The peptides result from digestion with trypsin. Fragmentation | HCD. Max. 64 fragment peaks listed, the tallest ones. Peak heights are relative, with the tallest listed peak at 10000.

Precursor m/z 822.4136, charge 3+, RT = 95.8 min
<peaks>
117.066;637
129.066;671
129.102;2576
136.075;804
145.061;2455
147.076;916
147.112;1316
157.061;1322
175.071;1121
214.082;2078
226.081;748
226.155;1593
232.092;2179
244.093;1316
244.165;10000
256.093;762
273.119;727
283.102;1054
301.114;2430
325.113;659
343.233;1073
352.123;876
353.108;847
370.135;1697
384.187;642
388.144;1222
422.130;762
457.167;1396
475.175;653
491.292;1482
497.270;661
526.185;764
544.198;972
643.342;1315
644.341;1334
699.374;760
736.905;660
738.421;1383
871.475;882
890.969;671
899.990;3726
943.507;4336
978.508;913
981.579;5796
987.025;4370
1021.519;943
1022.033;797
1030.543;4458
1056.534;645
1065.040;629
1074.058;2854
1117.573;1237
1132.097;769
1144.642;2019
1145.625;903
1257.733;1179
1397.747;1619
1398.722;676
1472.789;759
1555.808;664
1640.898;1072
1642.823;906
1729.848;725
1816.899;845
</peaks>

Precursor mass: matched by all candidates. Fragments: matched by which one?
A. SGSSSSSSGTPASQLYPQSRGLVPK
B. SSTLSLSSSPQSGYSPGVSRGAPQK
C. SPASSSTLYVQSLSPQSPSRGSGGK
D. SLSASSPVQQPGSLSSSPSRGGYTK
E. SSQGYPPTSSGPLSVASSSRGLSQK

SGSSSSSSGTPASQLYPQSRGLVPK, option A. Counting the matched b and y ions gives 18 for A, 2 for B, 1 for C, 1 for D and 2 for E.

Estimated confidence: 99%
Interpreted peaks:
117.066: a2
129.102: y1-H2O
136.075: Imm-Y
145.061: b2
147.076: internal SS-CO
147.112: y1
157.061: internal SS-H2O
175.071: internal SS
214.082: b3-H2O
226.155: y2-H2O
232.092: b3
244.165: y2
301.114: b4-H2O
343.233: y3
384.187: internal PASQ
388.144: b5-H2O
475.175: b6-H2O
491.292: y9++
497.270: internal PASQL
736.905: y13++
871.475: y16++
899.990: y17++
943.507: y18++
978.508: y19-NH3++
981.579: y9
987.025: y19++
1022.033: y20-NH3++
1030.543: y20++
1065.040: y21-H2O++
1074.058: y21++
1117.573: y22++
1144.642: y10
1257.733: y11
1640.898: y15